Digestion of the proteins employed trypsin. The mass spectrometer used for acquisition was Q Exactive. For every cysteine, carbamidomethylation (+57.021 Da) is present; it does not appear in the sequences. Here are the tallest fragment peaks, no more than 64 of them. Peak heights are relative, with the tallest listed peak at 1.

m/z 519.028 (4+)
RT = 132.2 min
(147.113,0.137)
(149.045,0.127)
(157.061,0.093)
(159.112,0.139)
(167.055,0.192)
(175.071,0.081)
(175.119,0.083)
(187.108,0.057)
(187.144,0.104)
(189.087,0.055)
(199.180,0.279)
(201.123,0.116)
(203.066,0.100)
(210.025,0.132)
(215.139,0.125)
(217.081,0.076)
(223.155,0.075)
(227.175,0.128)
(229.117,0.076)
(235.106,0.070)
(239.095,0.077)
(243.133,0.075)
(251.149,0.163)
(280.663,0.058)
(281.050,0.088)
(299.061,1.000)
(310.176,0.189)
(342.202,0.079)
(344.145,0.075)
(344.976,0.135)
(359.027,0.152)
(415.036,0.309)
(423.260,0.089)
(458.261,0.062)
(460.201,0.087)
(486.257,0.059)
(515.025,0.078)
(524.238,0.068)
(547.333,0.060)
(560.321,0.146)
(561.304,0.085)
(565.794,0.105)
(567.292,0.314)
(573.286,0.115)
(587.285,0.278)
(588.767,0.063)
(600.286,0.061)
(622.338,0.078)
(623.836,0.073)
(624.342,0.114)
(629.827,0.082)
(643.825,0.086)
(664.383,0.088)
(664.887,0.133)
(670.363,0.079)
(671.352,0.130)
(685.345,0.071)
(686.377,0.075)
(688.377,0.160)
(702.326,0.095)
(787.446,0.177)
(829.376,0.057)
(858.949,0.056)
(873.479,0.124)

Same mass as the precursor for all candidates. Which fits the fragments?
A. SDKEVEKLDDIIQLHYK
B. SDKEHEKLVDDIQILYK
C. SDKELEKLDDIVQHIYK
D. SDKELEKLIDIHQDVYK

C, namely SDKELEKLDDIVQHIYK. Looking at matched b and y ions, we get 8 for A, 6 for B, 17 for C and 10 for D.

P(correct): 0.99
Peaks accounted for:
m/z 147.113: y1
m/z 175.071: a2
m/z 203.066: b2
m/z 280.663: y4²⁺
m/z 310.176: y2
m/z 344.145: int(LDD)
m/z 423.260: y3
m/z 460.201: b4
m/z 486.257: int(DKEL)
m/z 560.321: y4
m/z 565.794: y9²⁺
m/z 573.286: b5
m/z 587.285: b10²⁺
m/z 622.338: y10²⁺
m/z 624.342: y15³⁺
m/z 643.825: b11²⁺
m/z 671.352: y5-NH3
m/z 686.377: y11²⁺
m/z 688.377: y5
m/z 702.326: b6
m/z 787.446: y6